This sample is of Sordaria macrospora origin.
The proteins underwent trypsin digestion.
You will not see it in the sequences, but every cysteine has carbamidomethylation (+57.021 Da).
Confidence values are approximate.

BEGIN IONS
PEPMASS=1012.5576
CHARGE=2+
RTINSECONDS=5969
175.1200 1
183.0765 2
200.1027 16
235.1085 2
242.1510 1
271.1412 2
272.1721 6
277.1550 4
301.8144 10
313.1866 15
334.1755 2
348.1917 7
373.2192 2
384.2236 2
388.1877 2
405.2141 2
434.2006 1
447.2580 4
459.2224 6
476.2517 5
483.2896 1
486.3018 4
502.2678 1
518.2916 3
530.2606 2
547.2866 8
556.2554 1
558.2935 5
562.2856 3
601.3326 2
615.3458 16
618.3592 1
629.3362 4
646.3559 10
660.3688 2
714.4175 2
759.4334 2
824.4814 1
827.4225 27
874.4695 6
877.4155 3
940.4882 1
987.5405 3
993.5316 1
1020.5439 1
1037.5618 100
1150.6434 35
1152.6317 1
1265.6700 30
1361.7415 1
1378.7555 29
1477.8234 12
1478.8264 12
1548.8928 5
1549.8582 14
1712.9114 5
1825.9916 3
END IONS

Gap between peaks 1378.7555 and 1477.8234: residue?
Delta = 99.0679; match: valine (V) (residue mass 99.0684).

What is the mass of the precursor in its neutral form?
2023.101 Da, which is the difference m/z − 1.00728 multiplied by 2.

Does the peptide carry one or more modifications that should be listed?
No, none.

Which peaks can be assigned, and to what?
175.12 [y1], 272.17 [y2], 373.22 [y3], 486.30 [y4], 615.35 [y5], 827.42 [y7], 1037.56 [y9], 1150.64 [y10], 1265.67 [y11], 1378.76 [y12], 1477.82 [y13], 200.10 [b2], 313.19 [b3], 476.25 [b4], 547.29 [b5], 646.36 [b6], 759.43 [b7], 874.47 [b8], 987.54 [b9], 1020.54 [y9-NH3], 1361.74 [y12-NH3], 183.08 [b2-NH3], 459.22 [b4-NH3], 530.26 [b5-NH3], 618.36 [a6], 235.11 [int. YA], 242.15 [int. QL], 277.16 [int. LY], 334.18 [int. YAV], 348.19 [int. LYA], 405.21 [int. QLY], 447.26 [int. LYAV], 1478.83 [y13+i]

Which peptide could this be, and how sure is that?
AQLYAVLDLPIPDELTPR (confident)

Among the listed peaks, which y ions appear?
y1, y2, y3, y4, y5, y7, y9, y10, y11, y12 and y13.

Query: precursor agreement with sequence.
Calc. m/z 1012.5568, error +0.8 ppm.

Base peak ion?
mz=1037.5618; ion=y9; description=the last 9 residues (PIPDELTPR), charge 1+

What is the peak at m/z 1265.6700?
The annotation at m/z 1265.6700 is y11, which stands for the last 11 residues (DLPIPDELTPR), charge 1+.